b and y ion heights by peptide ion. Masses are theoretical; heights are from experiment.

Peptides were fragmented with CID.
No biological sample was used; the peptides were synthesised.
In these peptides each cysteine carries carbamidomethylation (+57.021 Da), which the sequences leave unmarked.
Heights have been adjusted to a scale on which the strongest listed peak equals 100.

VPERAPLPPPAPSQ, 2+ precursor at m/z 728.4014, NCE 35
234.108 1 y2
326.171 1 b3
331.161 15 y3
382.227 1 b7++
402.198 1 y4
479.279 1 b9++
482.272 3 b4
499.251 3 y5
527.806 1 b10++
553.309 5 b5
563.324 5 b11++
565.819 1 y11++
596.304 12 y6
611.851 2 b12++
630.341 1 y12++
650.362 1 b6
655.367 5 b13++
678.867 8 y13++
693.357 100 y7
763.446 99 b7
806.441 1 y8
860.499 10 b8
903.493 4 y9
957.552 4 b9
974.531 3 y10
1054.604 1 b10
1125.641 39 b11
1130.632 2 y11
1259.674 1 y12
1309.726 1 b13
1356.727 1 y13

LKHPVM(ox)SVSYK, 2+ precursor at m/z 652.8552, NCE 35
242.186 10 b2
288.187 1 b5++
292.158 1 y5++
310.176 3 y2
365.676 1 y6++
379.245 11 b3
397.208 4 y3
405.221 1 b7++
415.210 1 y7++
454.755 2 b8++
463.736 10 y8++
476.298 3 b4
496.277 1 y4
498.271 2 b9++
532.266 100 y9++
575.366 4 b5
583.309 3 y5
596.313 8 y10++
722.402 2 b6
730.344 4 y6
809.434 1 b7
829.412 6 y7
908.502 5 b8
926.465 88 y8
995.534 3 b9
1063.524 41 y9
1158.598 5 b10
1191.619 1 y10

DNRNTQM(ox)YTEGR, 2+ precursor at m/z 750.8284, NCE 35
232.140 4 y2
361.183 1 y3
386.178 1 b3
462.231 2 y4
500.221 1 b4
501.221 1 y8++
601.269 1 b5
625.294 2 y5
635.262 1 b10++
636.294 1 y10++
663.773 1 b11++
693.315 100 y11++
729.327 2 b6
772.329 1 y6
876.363 1 b7
900.388 1 y7
1001.436 1 y8
1039.426 1 b8
1115.479 2 y9
1140.474 1 b9
1269.516 6 b10
1271.580 1 y10
1326.538 1 b11

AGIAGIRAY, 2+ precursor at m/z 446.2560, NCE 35
129.066 1 b2
182.081 10 y1
242.150 33 b3
253.118 8 y2
313.187 34 b4
320.200 1 b7++
325.685 2 y6++
355.719 2 b8++
370.208 10 b5
382.227 25 y7++
409.219 21 y3
410.737 5 y8++
483.293 11 b6
522.303 16 y4
579.325 100 y5
639.394 12 b7
650.362 62 y6
710.431 16 b8
763.446 1 y7
820.468 1 y8

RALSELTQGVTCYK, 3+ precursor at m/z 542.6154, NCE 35
228.146 4 b2
279.156 1 b5++
286.131 2 y4++
310.176 7 y2
335.665 7 y5++
335.698 7 b6++
341.230 3 b3
364.176 4 y6++
386.222 50 b7++
428.205 43 y7++
428.262 43 b4
450.251 37 b8++
470.207 41 y3
478.729 83 y8++
478.762 83 b9++
528.296 76 b10++
557.304 12 b5
571.254 85 y4
578.820 17 b11++
599.792 9 y10++
658.835 10 b12++
670.323 60 y5
670.388 60 b6
727.344 100 y6
740.367 37 b13++
771.436 24 b7
855.403 23 y7
899.495 6 b8
956.451 9 y8
956.516 9 b9

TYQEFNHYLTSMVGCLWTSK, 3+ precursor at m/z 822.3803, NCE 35
234.145 1 y2
261.140 1 y4++
265.118 1 b2
335.193 17 y3
393.177 1 b3
426.208 1 y7++
460.698 1 b7++
475.742 4 y8++
521.272 28 y4
522.219 10 b4
541.262 3 y9++
542.230 1 b8++
584.778 6 y10++
598.772 5 b9++
634.356 11 y5
635.302 6 y11++
649.296 5 b10++
669.288 3 b5
692.812 13 b11++
758.332 45 b12++
773.376 3 y13++
783.331 4 b6
794.387 49 y6
807.867 33 b13++
836.377 6 b14++
851.408 100 y7
898.927 5 y15++
916.393 13 b15++
920.390 2 b7
950.476 46 y8
972.935 31 b16++
1036.982 3 y17++
1065.974 50 b17++
1081.517 7 y9
1083.453 5 b8
1101.011 5 y18++
1160.014 5 b19++
1168.549 7 y10
1182.543 3 y19++
1196.537 7 b9
1269.597 5 y11
1297.585 4 b10
1384.617 4 b11
1515.657 4 b12
1545.744 1 y13
1614.726 1 b13
1671.747 1 b14

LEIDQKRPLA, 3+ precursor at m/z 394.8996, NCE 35
203.139 1 y2
243.134 25 b2
300.192 1 y3
356.218 2 b3
356.727 44 y6++
414.240 3 y7++
442.253 1 b7++
456.293 1 y4
470.782 100 y8++
471.245 50 b4
490.780 1 b8++
535.304 57 y9++
547.322 2 b9++
584.388 1 y5
599.304 1 b5
712.446 1 y6
727.398 1 b6
827.473 1 y7